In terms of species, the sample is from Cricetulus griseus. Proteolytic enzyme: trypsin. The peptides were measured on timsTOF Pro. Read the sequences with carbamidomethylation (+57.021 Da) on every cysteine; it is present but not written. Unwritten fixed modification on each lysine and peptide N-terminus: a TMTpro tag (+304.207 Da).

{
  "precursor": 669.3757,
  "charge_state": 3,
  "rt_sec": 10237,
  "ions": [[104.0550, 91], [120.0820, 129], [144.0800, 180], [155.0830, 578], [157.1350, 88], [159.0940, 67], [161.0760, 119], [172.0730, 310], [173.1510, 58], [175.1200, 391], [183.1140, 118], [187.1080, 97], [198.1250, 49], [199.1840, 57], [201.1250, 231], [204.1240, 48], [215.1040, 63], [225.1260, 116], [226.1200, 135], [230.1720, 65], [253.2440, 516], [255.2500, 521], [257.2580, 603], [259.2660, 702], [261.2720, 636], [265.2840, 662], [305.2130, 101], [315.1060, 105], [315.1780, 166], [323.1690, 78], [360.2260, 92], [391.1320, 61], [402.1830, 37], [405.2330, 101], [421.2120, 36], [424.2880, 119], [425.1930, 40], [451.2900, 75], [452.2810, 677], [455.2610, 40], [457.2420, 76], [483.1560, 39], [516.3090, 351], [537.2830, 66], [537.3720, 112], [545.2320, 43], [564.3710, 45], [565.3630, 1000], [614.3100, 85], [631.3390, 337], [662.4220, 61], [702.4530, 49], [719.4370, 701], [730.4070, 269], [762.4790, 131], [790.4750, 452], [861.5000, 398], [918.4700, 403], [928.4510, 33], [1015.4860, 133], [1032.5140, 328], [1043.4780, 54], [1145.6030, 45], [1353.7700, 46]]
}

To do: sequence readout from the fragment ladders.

With m/z 669.3757 and charge 3+, the precursor has a neutral mass of 2005.105 Da.

y ladder from the C-terminus, baseline water + proton = 19.018:
y1 175.1200: +156.1022 = R
y? 516.3090: +341.1890 = a gap, not read here
y? 631.3390: +115.0300 = D
y? 730.4070: +99.0680 = V
y? 918.4700: +188.0630 = maybe G + M, or S + T; order not shown
y? 1032.5140: +114.0440 = N
y? 1145.6030: +113.0890 = L/I
Remainder from the last y ion to MH+: 860.51 = a gap, not read here

The b ladder begins at 1.007 (a proton) and is read from the N-terminus:
b1 452.2810: +451.2737 = F with the terminal +304.21
b2 565.3630: +113.0820 = L/I
b3 662.4220: +97.0590 = P
b4 719.4370: +57.0150 = G
b5 790.4750: +71.0380 = A
b6 861.5000: +71.0250 = A

These steps get as far as FLPGAALN[188.0630]VD[341.1890]R, leaving the gaps open. Each L may be isoleucine.

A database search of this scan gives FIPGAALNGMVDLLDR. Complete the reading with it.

- GM: calculated 188.062, observed 188.0630
- LLD: calculated 341.195, observed 341.1890
The whole peptide comes to 2005.099 Da, against 2005.105 measured.

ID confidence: 99%
Fragment assignments: M immonium (104.0550) | F immonium (120.0820) | int NG (172.0730) | y1 (175.1200) | int VD-CO (187.1080) | int VD (215.1040) | int PGA (226.1200) | intact tag (305.2130) | a1 (424.2880) | b1 (452.2810) | y4 (516.3090) | a2 (537.3720) | b2 (565.3630) | y5-NH3 (614.3100) | y5 (631.3390) | b3 (662.4220) | b4 (719.4370) | y6 (730.4070) | a5 (762.4790) | b5 (790.4750) | b6 (861.5000) | y8 (918.4700) | y9-NH3 (1015.4860) | y9 (1032.5140) | y10 (1145.6030)